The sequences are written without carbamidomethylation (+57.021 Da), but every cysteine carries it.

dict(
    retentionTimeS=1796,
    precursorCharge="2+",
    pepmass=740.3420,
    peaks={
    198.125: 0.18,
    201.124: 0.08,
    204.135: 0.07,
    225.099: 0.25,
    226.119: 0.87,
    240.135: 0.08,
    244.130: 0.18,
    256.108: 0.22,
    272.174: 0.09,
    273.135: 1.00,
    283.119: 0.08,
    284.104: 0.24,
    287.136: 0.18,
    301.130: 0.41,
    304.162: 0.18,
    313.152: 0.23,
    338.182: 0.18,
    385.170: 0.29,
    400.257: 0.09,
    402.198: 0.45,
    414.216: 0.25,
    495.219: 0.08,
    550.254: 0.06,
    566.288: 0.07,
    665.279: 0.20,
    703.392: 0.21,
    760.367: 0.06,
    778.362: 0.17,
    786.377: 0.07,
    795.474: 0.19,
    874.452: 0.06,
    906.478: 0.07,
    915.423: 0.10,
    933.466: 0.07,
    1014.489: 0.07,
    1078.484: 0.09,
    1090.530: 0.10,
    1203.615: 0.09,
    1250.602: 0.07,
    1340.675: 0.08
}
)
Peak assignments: internal-PQ-CO (198.125), internal-PQ (226.119), internal-DK (244.130), a2+ (273.135), b2-H2O+ (283.119), b2-NH3+ (284.104), y3-H2O+ (287.136), b2+ (301.130), internal-PQS (313.152), y4-NH3+ (385.170), y4+ (402.198), b3+ (414.216), internal-KEEY (550.254), b6+ (786.377), b7+ (915.423), b8+ (1078.484)
Interpretation: NWIDKEEYPQSA [strong]
Modified residues: none
Molecular formula: C66H94N16O23
Precursor error: +1.1 ppm
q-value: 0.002
Specificity: one end was not made by the enzyme

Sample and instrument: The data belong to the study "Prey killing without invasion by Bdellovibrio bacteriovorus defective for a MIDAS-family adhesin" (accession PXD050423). Conditions of this sample: organism: Escherichia coli prey with Bdellovibrio bacteriovorus predator; strain: B. bacteriovorus HD100 Δbd0875 on E. coli S17-1; material: empty bdelloplasts enriched by Percoll gradient; genotype: predator deletion of bd0875 (MIDAS adhesin). Digestion was done with trypsin. Setup: Q Exactive, HCD.